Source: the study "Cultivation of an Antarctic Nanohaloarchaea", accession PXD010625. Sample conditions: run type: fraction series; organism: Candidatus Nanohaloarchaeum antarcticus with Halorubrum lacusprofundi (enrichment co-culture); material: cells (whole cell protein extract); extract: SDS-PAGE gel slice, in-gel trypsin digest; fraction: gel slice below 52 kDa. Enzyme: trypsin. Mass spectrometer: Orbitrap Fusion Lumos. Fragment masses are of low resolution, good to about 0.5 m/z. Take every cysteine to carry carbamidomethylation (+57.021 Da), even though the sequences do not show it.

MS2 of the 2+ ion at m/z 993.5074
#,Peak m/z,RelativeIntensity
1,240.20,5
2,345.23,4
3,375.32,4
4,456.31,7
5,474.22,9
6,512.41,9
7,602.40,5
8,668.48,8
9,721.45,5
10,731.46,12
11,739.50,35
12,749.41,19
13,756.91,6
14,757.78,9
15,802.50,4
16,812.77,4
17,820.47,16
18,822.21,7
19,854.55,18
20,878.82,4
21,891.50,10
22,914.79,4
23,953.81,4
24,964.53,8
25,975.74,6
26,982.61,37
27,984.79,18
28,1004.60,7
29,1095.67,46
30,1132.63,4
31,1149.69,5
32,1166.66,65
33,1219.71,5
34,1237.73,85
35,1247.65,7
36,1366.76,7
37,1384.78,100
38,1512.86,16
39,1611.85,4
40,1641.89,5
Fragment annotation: y13 at 1384.78, y12 at 1237.73, y11 at 1166.66, y10 at 1095.67, y9 at 982.61, y7 at 739.50, b7 at 749.41, y8 at 854.55, parent-H2O++ at 984.79, y14 at 1512.86, b8 at 820.47, b7-H2O at 731.46, b9 at 891.50, y4 at 512.41, b5 at 474.22, y6 at 668.48, y9-H2O at 964.53, b12 at 1247.65, b5-H2O at 456.31, b10 at 1004.60, y13-H2O at 1366.76, y14++ at 756.91, y15 at 1641.89, b6 at 602.40, y11-NH3 at 1149.69, y17++ at 914.79, b16 at 1611.85, b4 at 345.23, y3 at 375.32, b8-H2O at 802.50, b11 at 1132.63
Putative peptide: GTADEKFAALQDAGVHTVR
Match confidence: high
Monoisotopic mass: 1984.9967 Da
Mass error: +1.8 ppm
Bonds covered: 13 of 18
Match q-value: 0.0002
Observed mass: 1985.000 Da
Order not fixed by the main ion series: G1-T2, A3-D4, G14-V15, T17-R19